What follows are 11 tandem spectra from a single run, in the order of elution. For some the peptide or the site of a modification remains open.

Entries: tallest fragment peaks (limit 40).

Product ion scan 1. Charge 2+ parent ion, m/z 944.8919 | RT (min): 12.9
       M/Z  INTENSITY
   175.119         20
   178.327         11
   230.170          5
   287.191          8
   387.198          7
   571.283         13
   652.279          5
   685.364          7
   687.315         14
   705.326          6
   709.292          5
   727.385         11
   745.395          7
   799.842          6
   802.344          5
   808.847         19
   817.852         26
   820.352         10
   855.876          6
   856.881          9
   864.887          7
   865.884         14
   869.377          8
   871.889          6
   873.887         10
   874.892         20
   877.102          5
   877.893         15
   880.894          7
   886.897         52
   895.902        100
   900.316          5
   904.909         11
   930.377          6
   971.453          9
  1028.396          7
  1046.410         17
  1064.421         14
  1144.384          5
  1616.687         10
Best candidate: [+229.1629]-GSSEDDEDTRT[+79.9663]PDR, probability 40% / [+229.1629]-GSS[+79.9663]EDDEDTRTPDR, probability 30% / [+229.1629]-GSSEDDEDT[+79.9663]RTPDR, probability 15% / [+229.1629]-GS[+79.9663]SEDDEDTRTPDR, probability 10%
Too few site-determining ions to place the modification firmly.
Assigned peaks, taking the likeliest candidate:
- y1, 175.12
- intact tag, 230.17
- b1, 287.19
- y3, 387.20
- b10-H2O++, 652.28
- b5-H2O, 687.32
- b5, 705.33
- y12-H3PO4++, 709.29
- y6-H3PO4, 727.39
- b6-H2O, 802.34
- b13-H3PO4++, 808.85
- b6, 820.35
- prec-H3PO4++, 895.90
- y8-H3PO4, 971.45
- b8-H2O, 1046.41
- b8, 1064.42
- b13-H3PO4, 1616.69

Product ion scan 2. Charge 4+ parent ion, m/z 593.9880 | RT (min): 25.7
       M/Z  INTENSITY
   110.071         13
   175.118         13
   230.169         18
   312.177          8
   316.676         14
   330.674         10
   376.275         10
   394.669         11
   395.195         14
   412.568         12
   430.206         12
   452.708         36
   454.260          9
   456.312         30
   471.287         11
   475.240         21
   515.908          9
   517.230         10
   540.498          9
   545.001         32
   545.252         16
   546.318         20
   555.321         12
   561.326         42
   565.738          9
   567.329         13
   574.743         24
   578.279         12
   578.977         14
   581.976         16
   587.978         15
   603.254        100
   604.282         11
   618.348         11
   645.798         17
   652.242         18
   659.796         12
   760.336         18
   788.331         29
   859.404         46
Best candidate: [+229.1629]-SHS[+79.9663]HEDEDGIVSS[+79.9663]EYHR, probability 50% / [+229.1629]-SHS[+79.9663]HEDEDGIVS[+79.9663]SEYHR, probability 30% / [+229.1629]-S[+79.9663]HSHEDEDGIVSS[+79.9663]EYHR, probability 10% / [+229.1629]-S[+79.9663]HSHEDEDGIVS[+79.9663]SEYHR, probability 5%
Too few site-determining ions to place the modification firmly.
Assigned peaks, taking the likeliest candidate:
- Imm-H, 110.07
- y1, 175.12
- intact tag, 230.17
- y2, 312.18
- b4-H3PO4++, 330.67
- b5-H3PO4++, 395.20
- y7-H3PO4++, 430.21
- b6-H3PO4++, 452.71
- b2, 454.26
- y3, 475.24
- b7-H3PO4++, 517.23
- b8-H3PO4++, 574.74
- b3-H2O, 603.25
- y4, 604.28
- b9++, 652.24
- b10-H3PO4++, 659.80
- y6-H3PO4, 760.34
- y7-H3PO4, 859.40

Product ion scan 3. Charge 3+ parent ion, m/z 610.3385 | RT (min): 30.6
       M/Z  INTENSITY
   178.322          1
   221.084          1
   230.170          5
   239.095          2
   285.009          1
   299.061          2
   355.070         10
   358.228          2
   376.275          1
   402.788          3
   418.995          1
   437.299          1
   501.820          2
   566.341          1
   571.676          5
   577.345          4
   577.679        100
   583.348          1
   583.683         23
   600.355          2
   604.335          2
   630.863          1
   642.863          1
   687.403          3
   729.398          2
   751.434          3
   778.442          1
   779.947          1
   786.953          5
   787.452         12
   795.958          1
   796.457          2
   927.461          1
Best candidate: [+229.1629]-QLEEES[+79.9663]K[+229.1629]AK[+229.1629], probability 99%
Modified residues: a TMT 6/10/11-plex tag on the N-terminus, phosphorylation on S6, a TMT 6/10/11-plex tag on K7 and a TMT 6/10/11-plex tag on K9
Precursor error: -0.8 ppm
Order not fixed by the main ion series: L2-E3, E5-S6, K7-A8
Assigned peaks:
- intact tag, 230.17
- b1, 358.23
- y1, 376.28
- y3++, 402.79
- y4-H3PO4++, 437.30
- y5-H3PO4++, 501.82
- y6-H3PO4++, 566.34
- prec-H3PO4+++, 577.68
- b3, 600.36
- prec-H2O+++, 604.34
- y7-H3PO4++, 630.86
- b7-H3PO4++, 642.86
- y8-H3PO4++, 687.40
- b4, 729.40
- b6-H3PO4, 927.46

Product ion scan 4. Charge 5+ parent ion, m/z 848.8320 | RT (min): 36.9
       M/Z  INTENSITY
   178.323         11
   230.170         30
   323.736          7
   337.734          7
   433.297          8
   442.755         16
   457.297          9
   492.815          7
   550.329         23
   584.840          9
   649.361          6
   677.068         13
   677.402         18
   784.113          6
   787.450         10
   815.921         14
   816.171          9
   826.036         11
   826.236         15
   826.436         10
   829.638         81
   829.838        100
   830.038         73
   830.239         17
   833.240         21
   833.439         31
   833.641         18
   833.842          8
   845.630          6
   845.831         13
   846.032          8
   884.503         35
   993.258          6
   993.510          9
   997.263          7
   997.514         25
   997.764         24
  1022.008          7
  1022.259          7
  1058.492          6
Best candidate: [+229.1629]-SK[+229.1629]PAAADS[+79.9663]EGEEEEEDTAK[+229.1629]EK[+229.1629]EPPQQGK[+229.1629], probability 85% / [+229.1629]-SK[+229.1629]PAAADSEGEEEEEDT[+79.9663]AK[+229.1629]EK[+229.1629]EPPQQGK[+229.1629], probability 5%
Too few site-determining ions to place the modification firmly.
Modified residues: a TMT 6/10/11-plex tag on the N-terminus, a TMT 6/10/11-plex tag on K2, phosphorylation on S8, a TMT 6/10/11-plex tag on K19, a TMT 6/10/11-plex tag on K21 and a TMT 6/10/11-plex tag on K28
Precursor error: -4.9 ppm
Order not fixed by the main ion series: S1-K2, P3-A5, S8-Q26, G27-K28
Assigned peaks, taking the likeliest candidate:
- intact tag, 230.17
- b2++, 337.73
- y2, 433.30
- b5++, 457.30
- b6++, 492.82
- b7++, 550.33
- b8-H3PO4++, 584.84
- b9-H3PO4++, 649.36

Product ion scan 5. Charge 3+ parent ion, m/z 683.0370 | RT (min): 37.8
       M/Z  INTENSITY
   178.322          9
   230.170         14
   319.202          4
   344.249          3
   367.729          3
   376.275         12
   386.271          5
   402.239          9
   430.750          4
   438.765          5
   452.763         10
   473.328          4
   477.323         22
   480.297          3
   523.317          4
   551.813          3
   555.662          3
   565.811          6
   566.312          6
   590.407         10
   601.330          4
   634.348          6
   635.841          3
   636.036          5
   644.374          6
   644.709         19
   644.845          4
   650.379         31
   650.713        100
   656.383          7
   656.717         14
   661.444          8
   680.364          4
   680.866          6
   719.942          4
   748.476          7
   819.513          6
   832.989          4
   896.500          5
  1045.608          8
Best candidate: [+229.1629]-RPGPPS[+79.9663]TPEASAITK[+229.1629], probability 80% / [+229.1629]-RPGPPST[+79.9663]PEASAITK[+229.1629], probability 15%
Too few site-determining ions to place the modification firmly.
Assigned peaks, taking the likeliest candidate:
- intact tag, 230.17
- b4++, 319.20
- b5++, 367.73
- y1, 376.28
- b1, 386.27
- b6-H3PO4++, 402.24
- b7-H3PO4++, 452.76
- y2, 477.32
- b9-H3PO4++, 565.81
- b9-H3PO4++ isotope, 566.31
- y3, 590.41
- b10-H3PO4++, 601.33
- b11-H3PO4++, 644.85
- prec-H3PO4+++, 650.38
- y4, 661.44
- b12-H3PO4++, 680.36
- b12-H3PO4++ isotope, 680.87
- y5, 748.48
- y6, 819.51
- y8, 1045.61

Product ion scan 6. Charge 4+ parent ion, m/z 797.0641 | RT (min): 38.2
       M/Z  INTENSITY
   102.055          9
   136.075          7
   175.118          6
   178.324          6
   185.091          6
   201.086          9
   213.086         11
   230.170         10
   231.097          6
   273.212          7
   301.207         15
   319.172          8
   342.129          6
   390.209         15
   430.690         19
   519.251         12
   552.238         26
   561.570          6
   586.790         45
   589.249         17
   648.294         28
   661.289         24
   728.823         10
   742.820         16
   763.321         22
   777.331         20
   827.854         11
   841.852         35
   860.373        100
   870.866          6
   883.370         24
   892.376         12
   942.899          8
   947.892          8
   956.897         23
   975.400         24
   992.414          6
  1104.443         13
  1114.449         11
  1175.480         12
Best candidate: [+229.1629]-APSSAREEDC[+45.9877]YS[+79.9663]ETEAEDPDEEAGSR, probability 98%
Modified residues: a TMT 6/10/11-plex tag on the N-terminus, methylthio (MMTS) blocking on C10 and phosphorylation on S12
Precursor error: -1.6 ppm
Order not fixed by the main ion series: P2-D9, S12-E15, G24-S25
Assigned peaks:
- Imm-E, 102.06
- Imm-Y, 136.08
- y1, 175.12
- internal PS, 185.09
- internal EA, 201.09
- internal DP, 213.09
- intact tag, 230.17
- internal ET, 231.10
- a1, 273.21
- b1, 301.21
- y3, 319.17
- internal EDP, 342.13
- y4, 390.21
- y8++, 430.69
- y5, 519.25
- b9++, 586.79
- y6, 648.29
- b10++, 661.29
- b11++, 742.82
- y7, 763.32
- b12-H3PO4++, 777.33
- b13-H3PO4++, 841.85
- y8, 860.37
- b14-H3PO4++, 892.38
- b15-H3PO4++, 956.90
- y9, 975.40
- b16-H3PO4++, 992.41
- y10, 1104.44
- b18-H3PO4++, 1114.45
- y11, 1175.48

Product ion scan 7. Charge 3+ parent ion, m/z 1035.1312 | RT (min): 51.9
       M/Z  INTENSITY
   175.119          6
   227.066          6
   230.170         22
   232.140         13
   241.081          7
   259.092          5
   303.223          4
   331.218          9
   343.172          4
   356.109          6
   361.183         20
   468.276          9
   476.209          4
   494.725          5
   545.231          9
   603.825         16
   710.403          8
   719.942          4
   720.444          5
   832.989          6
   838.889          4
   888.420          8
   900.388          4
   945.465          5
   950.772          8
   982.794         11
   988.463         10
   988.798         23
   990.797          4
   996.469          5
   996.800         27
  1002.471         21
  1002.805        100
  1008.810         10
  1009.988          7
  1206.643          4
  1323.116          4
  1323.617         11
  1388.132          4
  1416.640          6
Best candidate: [+229.1629]-THIEQRPDC[+45.9877]SSFVIESAERS[+79.9663]DEGR, probability 70% / [+229.1629]-THIEQRPDC[+45.9877]SSFVIES[+79.9663]AERSDEGR, probability 30%
Too few site-determining ions to place the modification firmly.
Assigned peaks, taking the likeliest candidate:
- y1, 175.12
- intact tag, 230.17
- y2, 232.14
- a1, 303.22
- b1, 331.22
- y3-H2O, 343.17
- y3, 361.18
- b2, 468.28
- y4, 476.21
- y9-H3PO4++, 494.73
- y5-H3PO4, 545.23
- b8++, 603.83
- b4, 710.40
- b12++, 838.89
- b13++, 888.42
- y16-H3PO4++, 900.39
- prec-H3PO4+++, 1002.47
- b8, 1206.64
- b21-H3PO4++, 1323.12
- b21-H3PO4++ isotope, 1323.62

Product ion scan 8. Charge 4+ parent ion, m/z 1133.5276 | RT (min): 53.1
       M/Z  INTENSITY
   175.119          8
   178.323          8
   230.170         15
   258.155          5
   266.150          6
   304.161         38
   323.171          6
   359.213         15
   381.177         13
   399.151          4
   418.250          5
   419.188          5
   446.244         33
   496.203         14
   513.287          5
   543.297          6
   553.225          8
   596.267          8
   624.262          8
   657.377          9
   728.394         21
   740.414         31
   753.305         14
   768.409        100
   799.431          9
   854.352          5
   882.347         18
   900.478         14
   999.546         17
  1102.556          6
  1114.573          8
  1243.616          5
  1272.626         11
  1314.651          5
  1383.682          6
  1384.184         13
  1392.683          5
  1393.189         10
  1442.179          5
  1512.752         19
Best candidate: [+229.1629]-ESPPQPPADDGAEEPGSETSDAK[+229.1629]ST[+79.9663]PTAEDVTAPLVDER, probability 35% / [+229.1629]-ESPPQPPADDGAEEPGSETS[+79.9663]DAK[+229.1629]STPTAEDVTAPLVDER, probability 15% / [+229.1629]-ESPPQPPADDGAEEPGS[+79.9663]ETSDAK[+229.1629]STPTAEDVTAPLVDER, probability 15% / [+229.1629]-ESPPQPPADDGAEEPGSETSDAK[+229.1629]S[+79.9663]TPTAEDVTAPLVDER, probability 15%
Too few site-determining ions to place the modification firmly.
Assigned peaks, taking the likeliest candidate:
- y1, 175.12
- intact tag, 230.17
- internal PPA, 266.15
- y2, 304.16
- internal PPQ, 323.17
- b1, 359.21
- internal PPAD, 381.18
- internal PADD, 399.15
- a2, 418.25
- y3, 419.19
- b2, 446.24
- internal PPADD, 496.20
- b3, 543.30
- internal PPADDG, 553.23
- y6, 728.39
- a5, 740.41
- b5, 768.41
- y7, 799.43
- y8, 900.48
- y9, 999.55
- y10, 1114.57
- y11, 1243.62
- y12, 1314.65
- y25-H3PO4++, 1392.68
- y25-H3PO4++ isotope, 1393.19
- y14, 1512.75

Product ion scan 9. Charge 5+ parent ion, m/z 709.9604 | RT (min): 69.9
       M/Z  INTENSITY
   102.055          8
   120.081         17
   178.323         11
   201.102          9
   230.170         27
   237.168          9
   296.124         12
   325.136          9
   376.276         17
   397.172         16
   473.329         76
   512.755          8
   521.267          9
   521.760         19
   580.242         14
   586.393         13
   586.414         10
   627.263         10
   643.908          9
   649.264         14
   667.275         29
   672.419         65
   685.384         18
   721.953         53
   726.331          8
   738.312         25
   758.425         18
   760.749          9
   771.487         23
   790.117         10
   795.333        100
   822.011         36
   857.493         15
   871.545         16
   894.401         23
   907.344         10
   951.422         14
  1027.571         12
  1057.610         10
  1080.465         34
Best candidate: [+229.1629]-C[+45.9877]SNSAGVGEPS[+79.9663]ETTEVTVVGDK[+229.1629]LDIPK[+229.1629], probability 50% / [+229.1629]-C[+45.9877]SNSAGVGEPSET[+79.9663]TEVTVVGDK[+229.1629]LDIPK[+229.1629], probability 25% / [+229.1629]-C[+45.9877]SNSAGVGEPSETT[+79.9663]EVTVVGDK[+229.1629]LDIPK[+229.1629], probability 20%
Too few site-determining ions to place the modification firmly.
Assigned peaks, taking the likeliest candidate:
- Imm-E, 102.06
- intact tag, 230.17
- y2++, 237.17
- y1, 376.28
- y2, 473.33
- b3, 580.24
- y6++, 586.39
- y3, 586.41
- y7++, 643.91
- b4-H2O, 649.26
- b4, 667.28
- y8++, 672.42
- y9++, 721.95
- b5, 738.31
- y10++, 771.49
- b6, 795.33
- y11++, 822.01
- y12++, 871.55
- b7, 894.40
- b8, 951.42
- b9, 1080.47

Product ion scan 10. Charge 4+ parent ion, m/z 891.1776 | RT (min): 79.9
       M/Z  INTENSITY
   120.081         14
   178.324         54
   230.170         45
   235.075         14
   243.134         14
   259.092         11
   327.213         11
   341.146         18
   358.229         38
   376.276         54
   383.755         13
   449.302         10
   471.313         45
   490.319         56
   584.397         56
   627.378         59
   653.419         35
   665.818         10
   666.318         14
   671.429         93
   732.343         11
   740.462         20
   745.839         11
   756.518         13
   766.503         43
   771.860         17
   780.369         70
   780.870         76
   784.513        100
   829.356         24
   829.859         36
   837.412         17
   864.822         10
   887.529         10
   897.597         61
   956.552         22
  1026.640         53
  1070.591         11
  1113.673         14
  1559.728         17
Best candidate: [+229.1629]-QIISILESM[+15.9949]SNDTNLPDQC[+45.9877]NS[+79.9663]FLHNK[+229.1629], probability 99%
Modified residues: a TMT 6/10/11-plex tag on the N-terminus, oxidation on M9, methylthio (MMTS) blocking on C19, phosphorylation on S21 and a TMT 6/10/11-plex tag on K26
Precursor error: +1.6 ppm
Order not fixed by the main ion series: M9-L15, P16-S21
Assigned peaks:
- Imm-F, 120.08
- intact tag, 230.17
- internal SM[+15.9949], 235.08
- internal LE, 243.13
- internal PDQ, 341.15
- b1, 358.23
- y1, 376.28
- b2, 471.31
- y2, 490.32
- b3, 584.40
- y3, 627.38
- b4-H2O, 653.42
- b4, 671.43
- y4, 740.46
- a5, 756.52
- b5-H2O, 766.50
- y11-H3PO4++, 780.37
- y11-H3PO4++ isotope, 780.87
- b5, 784.51
- y11++, 829.36
- y11++ isotope, 829.86
- y5, 887.53
- b6, 897.60
- y6-H3PO4, 956.55
- b7, 1026.64
- y7-H3PO4, 1070.59
- b8, 1113.67
- y11-H3PO4, 1559.73

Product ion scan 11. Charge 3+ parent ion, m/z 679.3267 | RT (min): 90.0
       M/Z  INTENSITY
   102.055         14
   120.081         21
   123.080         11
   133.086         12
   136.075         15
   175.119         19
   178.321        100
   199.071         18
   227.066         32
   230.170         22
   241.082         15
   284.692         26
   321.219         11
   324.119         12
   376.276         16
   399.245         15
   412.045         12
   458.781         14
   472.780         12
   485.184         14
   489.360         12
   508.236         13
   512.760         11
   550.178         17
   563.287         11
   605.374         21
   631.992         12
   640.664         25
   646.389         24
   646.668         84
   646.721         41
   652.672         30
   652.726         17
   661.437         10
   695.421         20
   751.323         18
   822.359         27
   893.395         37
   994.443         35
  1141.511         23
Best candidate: [+229.1629]-RLS[+79.9663]TQFTAANELAC[+45.9877]R, probability 95%
Modified residues: a TMT 6/10/11-plex tag on the N-terminus, phosphorylation on S3 and methylthio (MMTS) blocking on C14
Precursor error: -0.0 ppm
Order not fixed by the main ion series: R1-Q5, N10-E11, L12-A13
Assigned peaks:
- Imm-E, 102.06
- Imm-F, 120.08
- y1, 175.12
- intact tag, 230.17
- b3-H3PO4++, 284.69
- y2, 324.12
- b5-H3PO4++, 399.25
- b6-H3PO4++, 472.78
- y4, 508.24
- b6-H2O++, 512.76
- b7-H2O++, 563.29
- prec-H3PO4+++, 646.67
- y6, 751.32
- y7, 822.36
- y8, 893.40
- y9, 994.44
- y10, 1141.51

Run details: Derived from Mus musculus. Recorded for this sample: strain: C57BL/6J; material: quadriceps muscle; extract: TiO2 phosphopeptide enrichment (acetyl-lysine flow-through); sex: female; mixed groups: young, aged, aged + Corylin, pooled reference. Proteins were proteolysed with trypsin. The measurements were made on Orbitrap Fusion Lumos.